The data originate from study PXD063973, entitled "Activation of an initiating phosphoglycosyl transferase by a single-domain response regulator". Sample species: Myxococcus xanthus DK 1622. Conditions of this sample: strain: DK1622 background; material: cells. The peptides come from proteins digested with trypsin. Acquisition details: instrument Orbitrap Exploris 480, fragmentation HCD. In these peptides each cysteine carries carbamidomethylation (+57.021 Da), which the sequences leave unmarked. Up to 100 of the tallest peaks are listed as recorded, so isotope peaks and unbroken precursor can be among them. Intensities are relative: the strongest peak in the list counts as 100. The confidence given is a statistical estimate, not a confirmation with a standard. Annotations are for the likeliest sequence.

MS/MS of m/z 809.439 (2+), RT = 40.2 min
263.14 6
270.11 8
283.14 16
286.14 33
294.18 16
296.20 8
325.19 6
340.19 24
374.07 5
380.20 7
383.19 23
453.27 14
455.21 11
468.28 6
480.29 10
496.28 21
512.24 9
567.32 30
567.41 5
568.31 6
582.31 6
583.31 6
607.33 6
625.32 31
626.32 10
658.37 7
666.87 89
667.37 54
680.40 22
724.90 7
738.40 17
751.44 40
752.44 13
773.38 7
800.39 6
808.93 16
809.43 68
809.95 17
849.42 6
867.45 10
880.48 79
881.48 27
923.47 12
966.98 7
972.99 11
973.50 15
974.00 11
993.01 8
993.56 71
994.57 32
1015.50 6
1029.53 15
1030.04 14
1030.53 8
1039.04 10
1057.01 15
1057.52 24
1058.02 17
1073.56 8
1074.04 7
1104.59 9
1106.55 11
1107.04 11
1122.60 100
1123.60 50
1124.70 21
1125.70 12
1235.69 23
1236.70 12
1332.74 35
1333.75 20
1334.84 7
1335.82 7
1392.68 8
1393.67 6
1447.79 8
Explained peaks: 294.18: y2 +FK; 480.29: y4 +SV; 567.32: y5 +S; 680.40: y6 +L; 751.44: y7 +A; 880.48: y8 +E; 993.56: y9 +L; 1122.60: y10 +E; 1235.69: y11 +I; 1332.74: y12 +P; 666.87: y12²⁺; 286.14: b3 +LGD; 383.19: b4 +P; 496.28: b5 +I; 625.32: b6 +E; 738.40: b7 +L; 867.45: b8 +E; 1104.59: y10-H2O; 658.37: y12-NH3²⁺; 468.28: a5; 270.11: internal GDP; 340.19: internal PIE; 453.27: internal PIEL; 455.21: internal DPIE; 626.32: b6+i; 667.37: y12²⁺+i; 752.44: y7+i; 881.48: y8+i; 994.57: y9+i; 1123.60: y10+i; 1236.70: y11+i; 1333.75: y12+i
Peptide call: LGDPIELEALSSVFK
Conf.: 0.99
Modified residues: none
Chemical formula: C74H120N16O24
Explained intensity: 66%
Cleavages seen: 10 of 14
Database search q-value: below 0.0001
Taxon: Myxococcus xanthus
Precursor neutral mass: 1616.863 Da
Stretches of unproven order: L1-D3, S12-V13, F14-K15